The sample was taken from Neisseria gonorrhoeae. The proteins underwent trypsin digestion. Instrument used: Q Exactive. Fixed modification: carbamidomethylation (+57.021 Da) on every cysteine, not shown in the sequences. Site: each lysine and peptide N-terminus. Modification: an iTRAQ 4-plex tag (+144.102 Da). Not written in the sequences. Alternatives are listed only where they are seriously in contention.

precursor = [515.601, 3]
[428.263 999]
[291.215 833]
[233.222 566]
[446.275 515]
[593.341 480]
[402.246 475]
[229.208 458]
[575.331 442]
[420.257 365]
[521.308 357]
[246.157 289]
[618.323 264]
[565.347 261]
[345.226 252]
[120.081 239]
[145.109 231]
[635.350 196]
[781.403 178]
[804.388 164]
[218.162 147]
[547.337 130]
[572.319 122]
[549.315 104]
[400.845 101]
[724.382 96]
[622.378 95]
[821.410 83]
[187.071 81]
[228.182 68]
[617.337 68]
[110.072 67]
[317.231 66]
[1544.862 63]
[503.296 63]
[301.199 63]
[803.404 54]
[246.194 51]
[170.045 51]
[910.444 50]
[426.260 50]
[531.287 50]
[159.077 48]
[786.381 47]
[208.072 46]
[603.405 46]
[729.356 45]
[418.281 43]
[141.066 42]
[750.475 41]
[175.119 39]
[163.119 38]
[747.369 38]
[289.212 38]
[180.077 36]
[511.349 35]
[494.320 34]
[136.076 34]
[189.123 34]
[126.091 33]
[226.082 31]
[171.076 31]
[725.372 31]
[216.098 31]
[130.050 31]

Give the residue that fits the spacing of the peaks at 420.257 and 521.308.
The observed gap, 101.051, agrees with the residue mass of threonine (T), 101.048.

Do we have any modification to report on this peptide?
Negative.

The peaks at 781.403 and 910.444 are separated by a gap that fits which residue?
The spacing of 129.041 matches glutamate (E), whose residue mass is 129.043.

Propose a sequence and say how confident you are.
#1 TVTFMGENTEK	99%

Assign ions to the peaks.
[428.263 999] b3-H2O
[291.215 833] y1
[233.222 566] ?
[446.275 515] b3
[593.341 480] b4
[402.246 475] y2-H2O
[229.208 458] ?
[575.331 442] b4-H2O
[420.257 365] y2
[521.308 357] y3
[246.157 289] b1
[618.323 264] y4-NH3
[565.347 261] a4
[345.226 252] b2
[120.081 239] immonium F
[145.109 231] tag ion
[635.350 196] y4
[781.403 178] b6
[804.388 164] y6-NH3
[218.162 147] a1
[547.337 130] ?
[572.319 122] ?
[549.315 104] ?
[400.845 101] ?
[724.382 96] b5
[622.378 95] ?
[821.410 83] y6
[187.071 81] internal GE
[228.182 68] ?
[617.337 68] y4-H2O
[110.072 67] ?
[317.231 66] a2
[1544.862 63] ?
[503.296 63] y3-H2O
[301.199 63] ?
[803.404 54] y6-H2O
[246.194 51] ?
[170.045 51] ?
[910.444 50] b7
[426.260 50] ?
[531.287 50] ?
[159.077 48] internal GE-CO
[786.381 47] ?
[208.072 46] ?
[603.405 46] ?
[729.356 45] ?
[418.281 43] a3
[141.066 42] ?
[750.475 41] ?
[175.119 39] ?
[163.119 38] ?
[747.369 38] y5-NH3
[289.212 38] ?
[180.077 36] ?
[511.349 35] ?
[494.320 34] ?
[136.076 34] ?
[189.123 34] ?
[126.091 33] ?
[226.082 31] ?
[171.076 31] ?
[725.372 31] ?
[216.098 31] internal NT
[130.050 31] ?

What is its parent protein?
Inner membrane peptidase (sohB, A0AB74EFA1), residues 250 to 260; it is shared, with other genes numbering 1.

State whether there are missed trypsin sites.
No missed sites.

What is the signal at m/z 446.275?
Ion b3 is the peak at m/z 446.275: the first 3 residues (TVT), charge 1+.